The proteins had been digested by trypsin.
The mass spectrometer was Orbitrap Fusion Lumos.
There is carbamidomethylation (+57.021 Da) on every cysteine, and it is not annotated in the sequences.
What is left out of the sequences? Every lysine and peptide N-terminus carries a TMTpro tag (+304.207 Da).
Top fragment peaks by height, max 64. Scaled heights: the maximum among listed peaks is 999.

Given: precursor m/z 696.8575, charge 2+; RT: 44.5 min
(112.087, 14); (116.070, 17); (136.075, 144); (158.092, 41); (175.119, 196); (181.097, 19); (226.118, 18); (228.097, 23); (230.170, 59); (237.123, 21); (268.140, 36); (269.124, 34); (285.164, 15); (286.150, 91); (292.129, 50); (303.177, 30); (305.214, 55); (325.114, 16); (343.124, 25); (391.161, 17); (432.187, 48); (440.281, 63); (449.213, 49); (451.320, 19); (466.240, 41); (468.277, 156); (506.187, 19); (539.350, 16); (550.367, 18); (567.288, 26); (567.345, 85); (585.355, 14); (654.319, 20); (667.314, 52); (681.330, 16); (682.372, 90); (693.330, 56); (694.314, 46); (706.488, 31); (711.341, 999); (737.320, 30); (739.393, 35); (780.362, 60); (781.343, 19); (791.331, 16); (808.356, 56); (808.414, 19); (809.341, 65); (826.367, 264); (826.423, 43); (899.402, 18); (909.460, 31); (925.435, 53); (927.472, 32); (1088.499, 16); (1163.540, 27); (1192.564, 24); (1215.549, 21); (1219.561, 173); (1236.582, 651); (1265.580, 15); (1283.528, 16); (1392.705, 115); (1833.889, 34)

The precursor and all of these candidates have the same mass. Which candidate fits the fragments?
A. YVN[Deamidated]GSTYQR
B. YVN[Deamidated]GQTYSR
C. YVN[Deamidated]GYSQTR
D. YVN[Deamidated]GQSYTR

Answer: A

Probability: 99%
Peak identities: 175.119 = y1, 303.177 = y2, 466.240 = y3, 567.288 = y4, 654.319 = y5, 711.341 = y6, 826.367 = y7, 925.435 = y8, 468.277 = b1, 567.345 = b2, 682.372 = b3, 739.393 = b4, 826.423 = b5, 927.472 = b6, 158.092 = y1-17, 285.164 = y2-18, 286.150 = y2-17, 449.213 = y3-17, 693.330 = y6-18, 694.314 = y6-17, 808.356 = y7-18, 809.341 = y7-17, 808.414 = b5-18, 909.460 = b6-18, 440.281 = a1, 539.350 = a2, 1392.705 = precursor, 292.129 = int. YQ, 112.087 = immonium R-17, 136.075 = immonium Y, 305.214 = intact tag